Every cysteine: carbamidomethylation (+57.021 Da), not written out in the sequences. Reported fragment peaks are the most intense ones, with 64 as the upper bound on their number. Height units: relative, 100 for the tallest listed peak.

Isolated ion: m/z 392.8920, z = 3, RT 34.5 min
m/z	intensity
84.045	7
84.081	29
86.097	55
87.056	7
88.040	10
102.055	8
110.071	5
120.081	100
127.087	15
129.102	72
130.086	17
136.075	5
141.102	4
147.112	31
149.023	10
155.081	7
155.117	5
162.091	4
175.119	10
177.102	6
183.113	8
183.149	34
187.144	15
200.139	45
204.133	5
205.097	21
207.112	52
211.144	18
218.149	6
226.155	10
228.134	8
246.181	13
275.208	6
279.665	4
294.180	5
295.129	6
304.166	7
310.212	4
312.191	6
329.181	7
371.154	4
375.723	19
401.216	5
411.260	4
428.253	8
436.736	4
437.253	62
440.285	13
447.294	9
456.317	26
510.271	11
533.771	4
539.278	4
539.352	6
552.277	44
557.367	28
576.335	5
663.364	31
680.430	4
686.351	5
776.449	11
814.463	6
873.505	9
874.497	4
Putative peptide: FGVPLSETAKK
Certainty: 99%
PTMs: none; Formula: C54H89N13O16; Monoisotopic mass: 1175.6550 Da; Mass error: -0.7 ppm; Explained intensity: 50%; Taxon: Nasonia vitripennis; Precursor neutral mass: 1175.654 Da; Order not shown by the fragments: F1-G2, T8-A9
Fragment assignments: 147.112 y1, 275.208 y2, 447.294 y4, 576.335 y5, 663.364 y6, 776.449 y7, 873.505 y8, 437.253 y8++, 205.097 b2, 304.166 b3, 401.216 b4, 129.102 y1-H2O, 130.086 y1-NH3, 279.665 y5-H2O++, 428.253 y8-H2O++, 177.102 a2, 310.212 int VPL, 84.045 immonium E-H2O, 84.081 immonium K-NH3, 86.097 immonium L/I, 102.055 immonium E, 120.081 immonium F

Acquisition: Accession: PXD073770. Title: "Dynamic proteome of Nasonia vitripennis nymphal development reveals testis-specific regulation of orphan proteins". The sample was sourced from Nasonia vitripennis. Enzyme: trypsin. Instrument used: Q Exactive HF.